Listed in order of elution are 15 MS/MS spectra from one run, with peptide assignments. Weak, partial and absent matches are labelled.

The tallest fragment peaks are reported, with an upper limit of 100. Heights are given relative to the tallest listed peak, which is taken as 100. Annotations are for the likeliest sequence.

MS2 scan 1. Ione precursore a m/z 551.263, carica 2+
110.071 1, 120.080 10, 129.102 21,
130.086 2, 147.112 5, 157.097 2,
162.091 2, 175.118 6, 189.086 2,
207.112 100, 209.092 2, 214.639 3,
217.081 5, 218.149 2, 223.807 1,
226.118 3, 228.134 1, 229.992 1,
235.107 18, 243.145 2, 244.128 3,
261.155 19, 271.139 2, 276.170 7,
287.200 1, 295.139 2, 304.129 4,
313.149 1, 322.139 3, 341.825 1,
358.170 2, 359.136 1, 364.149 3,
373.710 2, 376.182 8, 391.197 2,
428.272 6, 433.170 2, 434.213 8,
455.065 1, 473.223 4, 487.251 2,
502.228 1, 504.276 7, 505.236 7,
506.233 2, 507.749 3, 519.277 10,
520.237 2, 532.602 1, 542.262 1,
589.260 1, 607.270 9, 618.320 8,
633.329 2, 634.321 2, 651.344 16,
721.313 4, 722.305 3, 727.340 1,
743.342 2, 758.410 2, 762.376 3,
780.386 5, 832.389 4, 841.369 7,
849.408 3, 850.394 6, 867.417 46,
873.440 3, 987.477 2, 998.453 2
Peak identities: 120.080 -> F immonium, 129.102 -> y1-H2O, 130.086 -> y1-NH3, 147.112 -> y1, 189.086 -> int SE-CO, 207.112 -> a2, 217.081 -> int SE, 235.107 -> b2, 243.145 -> y2-H2O, 244.128 -> y2-NH3, 261.155 -> y2, 276.170 -> int FK, 304.129 -> b3-H2O, 322.139 -> b3, 358.170 -> y3-H2O, 364.149 -> int FSE, 376.182 -> y3, 391.197 -> int FKD, 433.170 -> b4-H2O, 434.213 -> y7²⁺, 487.251 -> y4-NH3, 504.276 -> y4, 505.236 -> int FKDN, 507.749 -> y8²⁺, 520.237 -> int EFKD, 542.262 -> precursor-H2O²⁺, 633.329 -> y5-H2O, 634.321 -> y5-NH3, 651.344 -> y5, 762.376 -> y6-H2O, 780.386 -> y6, 841.369 -> b7, 849.408 -> y7-H2O, 850.394 -> y7-NH3, 867.417 -> y7
What it could be:
1) SFSEFKDNK	confident, 99%
Monoisotopic mass: 1100.5138 Da
Share of listed intensity explained: 77%
Cleavages seen: 8 of 8
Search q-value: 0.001
Specificity: one end was not made by the enzyme

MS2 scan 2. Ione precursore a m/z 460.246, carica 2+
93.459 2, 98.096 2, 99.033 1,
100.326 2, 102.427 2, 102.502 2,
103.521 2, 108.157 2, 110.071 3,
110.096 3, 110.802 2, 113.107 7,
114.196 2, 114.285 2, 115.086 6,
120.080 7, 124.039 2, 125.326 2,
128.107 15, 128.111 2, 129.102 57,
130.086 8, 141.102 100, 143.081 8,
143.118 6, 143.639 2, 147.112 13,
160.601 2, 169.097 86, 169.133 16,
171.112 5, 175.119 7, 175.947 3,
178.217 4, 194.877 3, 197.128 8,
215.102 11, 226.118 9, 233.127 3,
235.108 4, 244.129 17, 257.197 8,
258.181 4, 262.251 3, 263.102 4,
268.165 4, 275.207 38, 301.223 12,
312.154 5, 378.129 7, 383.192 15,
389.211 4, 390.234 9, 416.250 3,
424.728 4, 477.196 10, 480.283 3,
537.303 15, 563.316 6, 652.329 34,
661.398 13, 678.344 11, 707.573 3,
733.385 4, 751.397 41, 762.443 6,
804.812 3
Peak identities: 120.080 -> F immonium, 129.102 -> y1-H2O, 130.086 -> y1-NH3, 141.102 -> a2, 143.118 -> int AV-CO, 147.112 -> y1, 169.097 -> b2, 171.112 -> int AV, 215.102 -> int VD, 235.108 -> int DF-CO, 244.129 -> int DK, 257.197 -> y2-H2O, 258.181 -> y2-NH3, 263.102 -> int DF, 268.165 -> b3, 275.207 -> y2, 378.129 -> int DFD, 383.192 -> b4, 390.234 -> y3, 477.196 -> int VDFD, 537.303 -> y4, 652.329 -> y5, 733.385 -> y6-H2O, 751.397 -> y6
What it could be:
1) [Delta:H(2)C(2)]-AAVDFDKK	leaning, 75%

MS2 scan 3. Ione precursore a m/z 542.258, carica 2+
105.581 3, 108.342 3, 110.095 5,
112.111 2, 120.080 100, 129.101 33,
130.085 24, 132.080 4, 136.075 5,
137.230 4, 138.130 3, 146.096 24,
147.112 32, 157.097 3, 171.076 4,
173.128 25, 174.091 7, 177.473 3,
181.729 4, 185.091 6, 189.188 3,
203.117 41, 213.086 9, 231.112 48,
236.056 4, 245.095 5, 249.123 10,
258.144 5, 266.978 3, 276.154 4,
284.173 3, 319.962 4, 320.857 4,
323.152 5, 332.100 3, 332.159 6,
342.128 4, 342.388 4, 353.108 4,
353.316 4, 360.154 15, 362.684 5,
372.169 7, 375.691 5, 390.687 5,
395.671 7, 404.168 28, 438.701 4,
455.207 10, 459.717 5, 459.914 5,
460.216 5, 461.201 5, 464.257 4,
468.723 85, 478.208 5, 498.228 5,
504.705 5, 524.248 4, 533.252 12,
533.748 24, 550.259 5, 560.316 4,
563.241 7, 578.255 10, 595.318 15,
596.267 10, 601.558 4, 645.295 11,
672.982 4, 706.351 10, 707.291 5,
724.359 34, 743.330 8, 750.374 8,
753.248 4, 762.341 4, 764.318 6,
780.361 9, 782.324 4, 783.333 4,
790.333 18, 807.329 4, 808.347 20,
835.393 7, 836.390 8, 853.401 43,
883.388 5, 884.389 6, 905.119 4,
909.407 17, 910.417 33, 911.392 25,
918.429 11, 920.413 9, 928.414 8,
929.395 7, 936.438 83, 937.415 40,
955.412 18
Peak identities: no ion series assigned
What it could be: unidentified

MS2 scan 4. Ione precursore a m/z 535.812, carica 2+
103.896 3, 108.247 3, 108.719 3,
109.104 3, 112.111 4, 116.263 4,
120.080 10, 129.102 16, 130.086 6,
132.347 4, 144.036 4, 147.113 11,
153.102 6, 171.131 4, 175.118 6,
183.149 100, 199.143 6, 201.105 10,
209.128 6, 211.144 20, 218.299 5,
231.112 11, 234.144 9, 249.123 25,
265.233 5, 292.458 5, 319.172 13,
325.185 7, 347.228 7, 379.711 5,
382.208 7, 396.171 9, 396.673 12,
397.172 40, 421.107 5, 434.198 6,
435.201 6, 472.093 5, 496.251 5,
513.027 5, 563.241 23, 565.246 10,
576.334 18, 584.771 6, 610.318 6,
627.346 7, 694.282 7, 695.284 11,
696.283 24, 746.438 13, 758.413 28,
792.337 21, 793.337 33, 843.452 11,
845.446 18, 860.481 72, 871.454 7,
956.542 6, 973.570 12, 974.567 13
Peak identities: 129.102 -> y1-H2O, 130.086 -> y1-NH3, 147.113 -> y1, 183.149 -> a2, 211.144 -> b2, 234.144 -> y2, 325.185 -> b3, 347.228 -> y3, 382.208 -> b4, 576.334 -> y5, 746.438 -> y7, 843.452 -> y8-NH3, 860.481 -> y8, 956.542 -> y9-NH3, 973.570 -> y9, 974.567 -> y9+i
What it could be:
1) PINGITQISK	confident, 99%
Monoisotopic mass: 1069.6132 Da
Share of listed intensity explained: 43%
Cleavages seen: 8 of 9
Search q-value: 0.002

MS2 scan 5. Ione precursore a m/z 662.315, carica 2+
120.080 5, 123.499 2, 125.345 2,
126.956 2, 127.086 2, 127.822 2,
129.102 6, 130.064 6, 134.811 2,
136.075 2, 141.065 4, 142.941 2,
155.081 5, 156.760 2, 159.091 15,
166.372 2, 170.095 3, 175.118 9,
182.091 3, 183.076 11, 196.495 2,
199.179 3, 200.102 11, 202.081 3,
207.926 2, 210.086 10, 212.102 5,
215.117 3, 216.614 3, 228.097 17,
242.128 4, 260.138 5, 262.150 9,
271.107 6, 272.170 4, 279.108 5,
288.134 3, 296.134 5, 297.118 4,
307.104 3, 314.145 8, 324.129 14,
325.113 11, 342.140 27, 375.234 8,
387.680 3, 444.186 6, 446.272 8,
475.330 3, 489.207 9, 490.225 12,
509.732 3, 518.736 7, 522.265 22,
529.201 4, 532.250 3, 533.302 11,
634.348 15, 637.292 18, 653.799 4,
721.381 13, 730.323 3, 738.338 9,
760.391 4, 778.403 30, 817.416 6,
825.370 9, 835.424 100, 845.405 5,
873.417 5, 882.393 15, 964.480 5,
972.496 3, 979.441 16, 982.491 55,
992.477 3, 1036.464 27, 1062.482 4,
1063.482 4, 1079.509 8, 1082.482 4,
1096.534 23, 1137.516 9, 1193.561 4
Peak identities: 120.080 -> F immonium, 141.065 -> b1, 175.118 -> y1, 200.102 -> a2, 202.081 -> int SN, 210.086 -> b2-H2O, 228.097 -> b2, 262.150 -> y2, 314.145 -> a3, 324.129 -> b3-H2O, 325.113 -> b3-NH3, 342.140 -> b3, 375.234 -> y3, 446.272 -> y4, 489.207 -> b4, 529.201 -> b5-NH3, 533.302 -> y5, 634.348 -> y6, 653.799 -> precursor-NH3²⁺, 721.381 -> y7, 760.391 -> y8-H2O, 778.403 -> y8, 817.416 -> y9-H2O, 835.424 -> y9, 964.480 -> y10-H2O, 982.491 -> y10, 1062.482 -> b11, 1063.482 -> b11+i, 1079.509 -> y11-NH3, 1096.534 -> y11
What it could be:
1) [Delta:H(2)C(2)]-NSNFGGSTSAISR	fairly confident, 85%
Monoisotopic mass: 1322.6215 Da
Share of listed intensity explained: 58%
Cleavages seen: 12 of 12
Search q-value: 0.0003

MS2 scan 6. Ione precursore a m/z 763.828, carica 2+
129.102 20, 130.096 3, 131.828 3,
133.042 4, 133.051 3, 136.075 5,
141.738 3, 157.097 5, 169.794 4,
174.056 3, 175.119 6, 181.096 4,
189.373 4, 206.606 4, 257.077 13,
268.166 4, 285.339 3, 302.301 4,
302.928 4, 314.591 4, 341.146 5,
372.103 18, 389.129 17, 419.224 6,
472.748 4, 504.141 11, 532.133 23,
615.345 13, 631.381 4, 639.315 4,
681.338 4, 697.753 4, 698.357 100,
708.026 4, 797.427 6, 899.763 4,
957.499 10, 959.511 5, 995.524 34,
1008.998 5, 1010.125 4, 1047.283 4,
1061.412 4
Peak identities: 133.042 -> C(cam) immonium, 175.119 -> y1, 257.077 -> b2, 372.103 -> b3, 504.141 -> a4, 532.133 -> b4, 698.357 -> y7, 797.427 -> y8, 995.524 -> y10
What it could be:
1) [Delta:H(2)C(2)]-DDDC[Carbamidomethyl]PTVPGPASNR	tentative, 40%

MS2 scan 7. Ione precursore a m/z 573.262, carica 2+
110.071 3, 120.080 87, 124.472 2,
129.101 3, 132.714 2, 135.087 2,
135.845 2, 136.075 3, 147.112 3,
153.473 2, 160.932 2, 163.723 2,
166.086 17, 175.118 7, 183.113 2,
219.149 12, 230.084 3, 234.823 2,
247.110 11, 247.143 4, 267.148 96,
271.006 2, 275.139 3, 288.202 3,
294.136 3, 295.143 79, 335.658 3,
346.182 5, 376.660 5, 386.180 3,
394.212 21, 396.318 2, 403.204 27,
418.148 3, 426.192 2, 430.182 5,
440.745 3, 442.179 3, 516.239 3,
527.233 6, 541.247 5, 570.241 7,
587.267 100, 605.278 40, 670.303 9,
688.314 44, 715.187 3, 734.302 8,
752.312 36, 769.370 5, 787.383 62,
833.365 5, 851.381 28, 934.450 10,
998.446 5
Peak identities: 120.080 -> F immonium, 175.118 -> y1, 219.149 -> int FV-CO, 247.110 -> int VM[Oxidation], 247.143 -> int FV, 267.148 -> a2, 295.143 -> b2, 346.182 -> y3, 376.660 -> y6²⁺, 386.180 -> y4-NH3, 394.212 -> b3, 403.204 -> y4, 426.192 -> y7²⁺, 541.247 -> b4, 605.278 -> y5, 688.314 -> y6-CH4SO, 752.312 -> y6, 787.383 -> y7-CH4SO, 851.381 -> y7, 934.450 -> y8-CH4SO, 998.446 -> y8
What it could be:
1) FFVM[Oxidation]W[Oxidation]GGNR	fairly confident, 90%
Monoisotopic mass: 1144.5124 Da
Share of listed intensity explained: 73%
Cleavages seen: 7 of 8
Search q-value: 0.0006

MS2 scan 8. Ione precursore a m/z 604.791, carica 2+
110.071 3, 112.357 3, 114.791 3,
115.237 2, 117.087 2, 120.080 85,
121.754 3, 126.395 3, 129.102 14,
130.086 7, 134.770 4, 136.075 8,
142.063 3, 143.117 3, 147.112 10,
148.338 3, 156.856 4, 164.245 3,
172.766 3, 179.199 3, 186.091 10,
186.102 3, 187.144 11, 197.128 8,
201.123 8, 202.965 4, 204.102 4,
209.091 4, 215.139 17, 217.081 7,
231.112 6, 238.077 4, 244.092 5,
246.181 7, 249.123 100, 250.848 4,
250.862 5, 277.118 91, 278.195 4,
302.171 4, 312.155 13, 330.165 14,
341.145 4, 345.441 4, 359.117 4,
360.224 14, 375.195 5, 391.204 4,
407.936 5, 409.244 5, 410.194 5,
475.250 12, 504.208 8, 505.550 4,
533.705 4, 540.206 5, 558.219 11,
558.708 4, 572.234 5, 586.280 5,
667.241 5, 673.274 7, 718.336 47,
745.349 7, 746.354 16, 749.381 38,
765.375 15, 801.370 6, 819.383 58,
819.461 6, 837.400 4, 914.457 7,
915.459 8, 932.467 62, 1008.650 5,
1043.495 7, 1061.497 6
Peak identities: 120.080 -> F immonium, 129.102 -> y1-H2O, 130.086 -> y1-NH3, 147.112 -> y1, 187.144 -> int LT-CO, 197.128 -> int LT-H2O, 215.139 -> int LT, 217.081 -> int TN[Deamidated], 244.092 -> int N[Deamidated]Q, 246.181 -> y2, 249.123 -> a2, 277.118 -> b2, 312.155 -> int LTN[Deamidated]-H2O, 330.165 -> int LTN[Deamidated], 359.117 -> int N[Deamidated]QD, 360.224 -> y3, 410.194 -> y7²⁺, 475.250 -> y4, 586.280 -> y5-NH3, 718.336 -> y6, 801.370 -> y7-H2O, 819.383 -> y7, 914.457 -> y8-H2O, 915.459 -> y8-H2O+i, 932.467 -> y8, 1043.495 -> y9-H2O
What it could be:
1) FELTN[Deamidated]QDNVK	fairly confident, 90%
2) FELTNQ[Deamidated]DNVK	doubtful, 10%
The peaks do not settle the modification site.
Monoisotopic mass: 1207.5721 Da
Share of listed intensity explained: 68%
Cleavages seen: 7 of 9
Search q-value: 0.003

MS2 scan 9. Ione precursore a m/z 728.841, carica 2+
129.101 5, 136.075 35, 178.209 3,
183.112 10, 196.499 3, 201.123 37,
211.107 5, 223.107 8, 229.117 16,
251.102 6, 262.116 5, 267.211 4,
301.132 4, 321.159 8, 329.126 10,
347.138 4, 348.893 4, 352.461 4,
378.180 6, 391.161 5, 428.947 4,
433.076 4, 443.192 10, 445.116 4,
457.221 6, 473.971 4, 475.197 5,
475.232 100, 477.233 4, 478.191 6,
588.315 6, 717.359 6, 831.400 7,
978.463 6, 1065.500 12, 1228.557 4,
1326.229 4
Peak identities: 129.101 -> y1-H2O, 136.075 -> Y immonium, 201.123 -> a2, 211.107 -> b2-H2O, 223.107 -> int YS-CO, 229.117 -> b2, 251.102 -> int YS, 262.116 -> int FN, 321.159 -> y2, 329.126 -> int PGC[Propionamide], 378.180 -> y3, 391.161 -> int FNE, 457.221 -> y4-H2O, 475.232 -> y4, 478.191 -> int SFNE, 588.315 -> y5, 717.359 -> y6, 831.400 -> y7, 978.463 -> y8, 1065.500 -> y9, 1228.557 -> y10
What it could be:
1) EVYSFNEIPGC[Propionamide]K	leaning, 75%

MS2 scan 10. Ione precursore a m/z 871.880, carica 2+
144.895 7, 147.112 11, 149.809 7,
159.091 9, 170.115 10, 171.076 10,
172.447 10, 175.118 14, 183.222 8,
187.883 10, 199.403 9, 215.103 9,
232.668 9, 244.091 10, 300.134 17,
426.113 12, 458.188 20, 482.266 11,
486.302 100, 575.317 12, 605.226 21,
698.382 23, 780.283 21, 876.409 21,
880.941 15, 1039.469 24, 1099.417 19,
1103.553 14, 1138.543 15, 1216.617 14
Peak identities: 147.112 -> y1, 159.091 -> W immonium, 215.103 -> b2, 458.188 -> b4, 575.317 -> y4, 605.226 -> b5, 876.409 -> y7, 1039.469 -> y8, 1138.543 -> y9
What it could be:
1) [Delta:H(2)C(2)]-TSNEM[Oxidation]VYGEDWEIK	fairly confident, 85%
Monoisotopic mass: 1741.7505 Da
Share of listed intensity explained: 29%
Cleavages seen: 7 of 13
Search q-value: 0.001

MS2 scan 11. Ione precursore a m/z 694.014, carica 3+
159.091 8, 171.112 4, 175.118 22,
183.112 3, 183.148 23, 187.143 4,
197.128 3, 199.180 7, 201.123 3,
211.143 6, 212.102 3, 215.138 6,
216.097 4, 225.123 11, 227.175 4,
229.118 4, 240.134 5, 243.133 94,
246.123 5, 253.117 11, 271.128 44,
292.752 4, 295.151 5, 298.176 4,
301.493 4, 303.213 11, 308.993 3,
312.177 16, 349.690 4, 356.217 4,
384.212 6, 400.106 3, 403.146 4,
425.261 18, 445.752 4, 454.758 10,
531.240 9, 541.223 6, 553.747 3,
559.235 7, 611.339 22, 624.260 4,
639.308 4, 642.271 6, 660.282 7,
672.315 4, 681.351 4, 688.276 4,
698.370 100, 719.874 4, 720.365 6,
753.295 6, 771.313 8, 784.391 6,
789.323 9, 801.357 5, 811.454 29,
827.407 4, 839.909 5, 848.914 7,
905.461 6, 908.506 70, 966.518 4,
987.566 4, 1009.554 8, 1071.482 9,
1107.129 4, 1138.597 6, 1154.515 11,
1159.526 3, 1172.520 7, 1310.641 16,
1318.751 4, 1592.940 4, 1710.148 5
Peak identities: 159.091 -> W immonium, 175.118 -> y1, 183.112 -> int IS-H2O, 183.148 -> int PI-CO, 199.180 -> int LI-CO, 201.123 -> int IS, 211.143 -> int PI, 227.175 -> int LI, 243.133 -> a2, 253.117 -> b2-H2O, 271.128 -> b2, 295.151 -> y2-NH3, 298.176 -> int PIS, 312.177 -> y2, 349.690 -> y5²⁺, 356.217 -> a3, 384.212 -> b3, 403.146 -> int GDET, 425.261 -> y3, 445.752 -> y7-H2O²⁺, 454.758 -> y7²⁺, 611.339 -> y4, 681.351 -> y5-NH3, 698.370 -> y5, 719.874 -> y12²⁺, 784.391 -> y13²⁺, 811.454 -> y6, 827.407 -> b7, 839.909 -> y14-H2O²⁺, 848.914 -> y14²⁺, 905.461 -> y15²⁺, 908.506 -> y7, 1009.554 -> y8, 1071.482 -> b9, 1138.597 -> y9, 1154.515 -> b10-H2O, 1172.520 -> b10, 1310.641 -> y11
What it could be:
1) [Acetyl]-DLIEEKGDETPISWLHR	fairly confident, 85%
Monoisotopic mass: 2079.0273 Da
Share of listed intensity explained: 76%
Cleavages seen: 15 of 16
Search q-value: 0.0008

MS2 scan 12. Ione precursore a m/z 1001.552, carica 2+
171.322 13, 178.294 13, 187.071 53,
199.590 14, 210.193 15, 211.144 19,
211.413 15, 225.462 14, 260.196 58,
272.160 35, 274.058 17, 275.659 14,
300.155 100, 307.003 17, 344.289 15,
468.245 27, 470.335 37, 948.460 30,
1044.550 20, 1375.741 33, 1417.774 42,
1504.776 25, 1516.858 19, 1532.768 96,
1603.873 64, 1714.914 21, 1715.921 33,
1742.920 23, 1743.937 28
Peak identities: 187.071 -> b2, 211.144 -> int PI, 260.196 -> y2, 272.160 -> a3, 300.155 -> b3, 468.245 -> b5-H2O, 470.335 -> y4, 1044.550 -> b10, 1417.774 -> y12, 1504.776 -> a14, 1516.858 -> y13, 1532.768 -> b14, 1603.873 -> y14, 1714.914 -> a16, 1715.921 -> a16+i, 1742.920 -> b16, 1743.937 -> b16+i
What it could be:
1) [Acetyl]-SGLVSVTMARPYVEPILK	doubtful, 35%

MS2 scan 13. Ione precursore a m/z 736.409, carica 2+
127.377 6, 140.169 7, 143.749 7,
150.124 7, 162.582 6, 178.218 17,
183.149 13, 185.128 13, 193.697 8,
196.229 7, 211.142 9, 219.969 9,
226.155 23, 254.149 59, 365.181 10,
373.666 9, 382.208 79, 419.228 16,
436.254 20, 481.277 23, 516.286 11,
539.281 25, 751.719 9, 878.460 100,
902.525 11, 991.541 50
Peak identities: 183.149 -> int LP-CO, 211.142 -> int LP, 226.155 -> a2, 254.149 -> b2, 365.181 -> b3-NH3, 382.208 -> b3, 481.277 -> b4, 539.281 -> y5, 878.460 -> y8, 991.541 -> y9
What it could be:
1) [Delta:H(2)C(2)]-INQVLPLEGFSTK	doubtful, 35%

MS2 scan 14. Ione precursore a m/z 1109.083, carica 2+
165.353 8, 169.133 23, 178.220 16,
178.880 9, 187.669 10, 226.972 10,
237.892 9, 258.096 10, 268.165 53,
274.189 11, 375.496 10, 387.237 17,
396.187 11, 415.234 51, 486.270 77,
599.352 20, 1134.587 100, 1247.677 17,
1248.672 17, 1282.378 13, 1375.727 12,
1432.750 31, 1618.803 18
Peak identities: 169.133 -> a2, 268.165 -> b3, 387.237 -> a4, 415.234 -> b4, 486.270 -> b5, 599.352 -> b6, 1134.587 -> y11, 1247.677 -> y12, 1248.672 -> y12+i, 1375.727 -> y13, 1432.750 -> y14, 1618.803 -> y16
What it could be:
1) [Delta:H(2)C(2)]-AVAFAIADGQLPSNTGAGYVIR	tentative, 40%

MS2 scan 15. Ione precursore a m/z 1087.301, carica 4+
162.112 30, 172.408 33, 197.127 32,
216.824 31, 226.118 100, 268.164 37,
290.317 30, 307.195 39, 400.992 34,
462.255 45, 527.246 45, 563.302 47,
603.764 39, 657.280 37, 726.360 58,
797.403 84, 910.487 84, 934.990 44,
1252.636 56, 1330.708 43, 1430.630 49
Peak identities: 197.127 -> int PV, 226.118 -> int PQ, 268.164 -> int PVA, 462.255 -> y4, 527.246 -> b6, 563.302 -> y5, 726.360 -> y6, 797.403 -> y7, 910.487 -> y8, 1252.636 -> y11
What it could be:
1) SGDPVAVKLFEENNKAVM[Oxidation]TSFPQLSTGDIDNIIAYTSEVK isolated at M+2	tentative, 50%

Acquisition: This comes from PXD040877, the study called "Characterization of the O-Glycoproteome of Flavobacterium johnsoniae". Sample origin: Flavobacterium johnsoniae UW101. The peptides come from proteins digested with trypsin. Run on Orbitrap Fusion Lumos.